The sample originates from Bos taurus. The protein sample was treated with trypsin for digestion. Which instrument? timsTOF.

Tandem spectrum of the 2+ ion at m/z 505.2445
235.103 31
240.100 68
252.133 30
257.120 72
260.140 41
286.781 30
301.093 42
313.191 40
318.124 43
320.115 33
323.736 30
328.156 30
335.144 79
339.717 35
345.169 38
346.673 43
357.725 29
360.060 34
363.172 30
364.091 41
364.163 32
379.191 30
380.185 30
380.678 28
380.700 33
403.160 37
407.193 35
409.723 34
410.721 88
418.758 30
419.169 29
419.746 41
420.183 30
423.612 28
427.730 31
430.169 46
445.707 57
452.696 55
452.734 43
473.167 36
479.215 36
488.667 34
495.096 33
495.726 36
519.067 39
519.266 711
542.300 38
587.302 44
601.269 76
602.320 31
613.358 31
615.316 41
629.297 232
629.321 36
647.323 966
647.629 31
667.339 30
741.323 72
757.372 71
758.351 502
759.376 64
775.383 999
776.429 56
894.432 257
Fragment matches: 335.144 [y2+]; 519.266 [y4+]; 260.140 [y4++]; 647.323 [y5+]; 775.383 [y6+]; 235.103 [b2+]; 363.172 [b3+]; 318.124 [y2-NH3+]; 758.351 [y6-NH3+]; 257.120 [internal-QQ]; 328.156 [internal-QQA]; 420.183 [internal-YQQ]
Suggested sequence: AYQQALC(+57.02)R, 0.95
PTMs: carbamidomethylation on C7
Formula: C42H68N14O13S
Precursor mass error: -6.6 ppm
Explained intensity: 58%
Bond coverage: 4 of 7
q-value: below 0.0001
Observed mass: 1008.474 Da
Order not shown by the fragments: A1-Y2, A5-L6, C7-R8